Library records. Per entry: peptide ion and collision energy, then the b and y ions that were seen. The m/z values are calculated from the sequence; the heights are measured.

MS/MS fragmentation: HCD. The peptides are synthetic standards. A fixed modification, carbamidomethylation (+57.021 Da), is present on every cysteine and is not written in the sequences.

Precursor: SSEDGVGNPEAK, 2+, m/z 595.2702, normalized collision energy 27
-----
1102.50	1 (y11)
1043.43	1 (b11)
1015.47	16 (y10)
972.39	1 (b10)
886.43	45 (y9)
771.40	42 (y8)
746.30	3 (b8)
714.38	15 (y7)
632.25	1 (b7)
615.31	100 (y6)
575.23	9 (b6)
558.29	8 (y5)
551.75	2 (y11 2+)
508.24	4 (y10 2+)
476.16	6 (b5)
444.25	40 (y4)
443.72	1 (y9 2+)
419.14	12 (b4)
347.19	1 (y3)
304.11	5 (b3)
218.15	10 (y2)
175.07	19 (b2)
147.11	5 (y1)
-----

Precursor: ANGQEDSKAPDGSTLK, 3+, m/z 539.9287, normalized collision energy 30
-----
1118.57	3 (y11)
1003.54	3 (y10)
916.51	3 (y9)
901.40	3 (b9)
830.36	3 (b8)
788.41	25 (y8)
773.87	20 (y15 2+)
716.85	100 (y14 2+)
688.34	11 (y13 2+)
624.31	45 (y12 2+)
620.33	12 (y6)
559.79	26 (y11 2+)
505.30	15 (y5)
502.27	25 (y10 2+)
458.76	3 (y9 2+)
451.20	3 (b9 2+)
448.28	2 (y4)
394.71	5 (y8 2+)
371.17	2 (b4)
361.24	2 (y3)
359.19	37 (y7 2+)
260.20	3 (y2)
243.11	20 (b3)
186.09	34 (b2)
147.11	11 (y1)
-----

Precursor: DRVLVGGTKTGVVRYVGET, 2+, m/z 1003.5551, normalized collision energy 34
-----
979.52	24 (y9)
946.04	100 (y18 2+)
944.03	37 (b18 2+)
926.54	15 (b9)
879.50	11 (b17 2+)
823.43	12 (y7)
818.46	8 (y16 2+)
801.46	8 (b15 2+)
798.45	17 (b8)
761.91	9 (y15 2+)
724.36	13 (y6)
719.93	34 (b14 2+)
712.38	11 (y14 2+)
641.88	6 (b13 2+)
640.38	17 (b6)
592.34	7 (b12 2+)
583.36	42 (b5)
568.26	3 (y5)
542.81	11 (b11 2+)
514.30	49 (b10 2+)
484.29	38 (b4)
371.20	25 (b3)
272.14	87 (b2)
120.07	7 (y1)
-----

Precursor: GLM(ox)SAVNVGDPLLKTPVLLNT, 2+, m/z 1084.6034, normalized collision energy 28
-----
1708.93	12 (b17)
1692.99	19 (y16)
1593.92	40 (y15)
1512.81	23 (b15)
1479.88	15 (y14)
1380.81	73 (y13)
1323.79	13 (y12)
1283.67	10 (b13)
1208.76	100 (y11)
1170.58	11 (b12)
998.62	18 (y9)
960.45	22 (b10)
911.51	19 (b18 2+)
885.54	46 (y8)
854.97	10 (b17 2+)
845.42	8 (b9)
805.43	14 (b16 2+)
788.40	93 (b8)
757.45	35 (y7)
740.44	6 (y14 2+)
689.33	30 (b7)
656.40	91 (y6)
575.29	64 (b6)
476.22	76 (b5)
460.28	16 (y4)
405.18	35 (b4)
347.19	13 (y3)
318.15	45 (b3)
234.11	52 (y2)
171.11	19 (b2)
-----

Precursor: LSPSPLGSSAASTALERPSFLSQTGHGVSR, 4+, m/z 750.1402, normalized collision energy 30
-----
1130.08	20 (y22 2+)
1086.56	31 (y21 2+)
1051.04	46 (y20 2+)
1015.52	67 (y19 2+)
972.01	29 (y18 2+)
933.15	39 (y28 3+)
928.46	19 (y9)
921.48	36 (y17 2+)
885.97	24 (y16 2+)
871.78	86 (y26 3+)
861.95	24 (b18 2+)
841.43	10 (y8)
839.43	7 (y25 3+)
829.42	22 (y15 2+)
764.90	10 (y14 2+)
753.72	36 (y22 3+)
724.71	37 (y21 3+)
713.37	26 (y7)
701.03	23 (y20 3+)
686.85	9 (y13 2+)
677.35	23 (y19 3+)
648.34	8 (y18 3+)
612.32	25 (y6)
555.30	11 (y5)
521.28	5 (y10 2+)
482.26	7 (b5)
464.73	14 (y9 2+)
418.24	14 (y4)
385.21	6 (b4)
298.18	15 (b3)
278.15	8 (y5 2+)
201.12	100 (b2)
175.12	14 (y1)
-----